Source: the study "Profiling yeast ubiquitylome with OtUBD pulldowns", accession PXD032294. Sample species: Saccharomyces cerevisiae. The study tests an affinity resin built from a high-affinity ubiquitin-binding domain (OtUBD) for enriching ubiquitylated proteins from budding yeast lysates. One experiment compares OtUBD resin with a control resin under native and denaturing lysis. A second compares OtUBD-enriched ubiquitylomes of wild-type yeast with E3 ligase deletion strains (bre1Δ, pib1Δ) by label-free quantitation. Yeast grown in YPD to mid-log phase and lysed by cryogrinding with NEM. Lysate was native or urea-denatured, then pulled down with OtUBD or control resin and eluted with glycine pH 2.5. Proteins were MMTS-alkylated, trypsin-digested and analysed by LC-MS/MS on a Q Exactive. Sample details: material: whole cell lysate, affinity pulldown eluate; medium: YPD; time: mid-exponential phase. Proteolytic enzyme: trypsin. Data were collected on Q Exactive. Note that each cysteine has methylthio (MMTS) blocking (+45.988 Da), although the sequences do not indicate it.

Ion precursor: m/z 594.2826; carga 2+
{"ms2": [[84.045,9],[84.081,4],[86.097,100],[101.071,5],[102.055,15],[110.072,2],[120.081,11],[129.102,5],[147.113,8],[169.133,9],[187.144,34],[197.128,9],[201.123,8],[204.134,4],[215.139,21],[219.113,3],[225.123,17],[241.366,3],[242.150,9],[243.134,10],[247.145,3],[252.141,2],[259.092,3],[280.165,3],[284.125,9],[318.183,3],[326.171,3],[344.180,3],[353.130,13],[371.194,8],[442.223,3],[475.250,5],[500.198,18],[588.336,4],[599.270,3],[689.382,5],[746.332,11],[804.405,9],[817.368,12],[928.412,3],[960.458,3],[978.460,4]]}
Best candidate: [Acetyl]-SIQAFVFCGK
Confidence: 0.99
Chemical formula: C54H82N12O14S2
Calculated monoisotopic mass: 1186.5515 Da
Precursor mass error: -0.7 ppm
Backbone bonds with an ion: 8 of 9
Marked peaks: 84.045 = immonium Q-17; 84.081 = immonium K-17; 86.097 = immonium L/I; 101.071 = immonium Q; 102.055 = a1; 120.081 = immonium F; 129.102 = y1-18; 147.113 = y1; 204.134 = y2; 215.139 = a2; 219.113 = int. AF; 225.123 = b2-18; 242.150 = int. IQ; 243.134 = b2; 247.145 = int. FV; 318.183 = int. AFV; 353.130 = y3; 371.194 = b3; 442.223 = b4; 500.198 = y4; 599.270 = y5; 746.332 = y6; 817.368 = y7; 928.412 = y8-17